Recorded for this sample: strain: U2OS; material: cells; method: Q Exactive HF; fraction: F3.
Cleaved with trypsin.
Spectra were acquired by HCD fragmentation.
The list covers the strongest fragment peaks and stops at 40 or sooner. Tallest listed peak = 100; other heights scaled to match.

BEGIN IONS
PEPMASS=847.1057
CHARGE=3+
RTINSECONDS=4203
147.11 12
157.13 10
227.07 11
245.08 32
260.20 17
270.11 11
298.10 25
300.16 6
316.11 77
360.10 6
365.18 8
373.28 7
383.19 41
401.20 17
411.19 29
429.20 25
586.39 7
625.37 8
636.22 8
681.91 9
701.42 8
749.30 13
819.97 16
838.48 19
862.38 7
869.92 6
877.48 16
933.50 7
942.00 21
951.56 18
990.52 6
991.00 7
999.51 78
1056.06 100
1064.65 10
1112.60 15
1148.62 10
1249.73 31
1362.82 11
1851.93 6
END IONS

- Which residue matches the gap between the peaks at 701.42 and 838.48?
  The spacing comes out at 137.06. That corresponds to histidine (H), residue mass 137.06.

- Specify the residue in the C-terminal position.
  Lysine, symbol K.

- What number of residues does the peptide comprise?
  A total of 22 residues.

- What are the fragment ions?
  y1 (147.11) | y2 (260.20) | y3 (373.28) | y5 (586.39) | y6 (701.42) | y7 (838.48) | y8 (951.56) | y9 (1064.65) | y11 (1249.73) | y11^2 (625.37) | y12 (1362.82) | y12^2 (681.91) | y14^2 (819.97) | y15^2 (877.48) | y16^2 (942.00) | y17^2 (999.51) | y18^2 (1056.06) | y19^2 (1112.60) | b2 (245.08) | b3 (316.11) | b4 (429.20) | y16-17^2 (933.50) | y17-17^2 (991.00) | b2-18 (227.07) | b3-18 (298.10) | b4-18 (411.19) | a4 (401.20) | int. DAI (300.16) | int. DED (360.10)

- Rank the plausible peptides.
  * EDAILDEDFEIGQILHDNVILK: firm, 99%

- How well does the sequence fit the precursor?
  Calc. m/z 847.1024, error +3.9 ppm.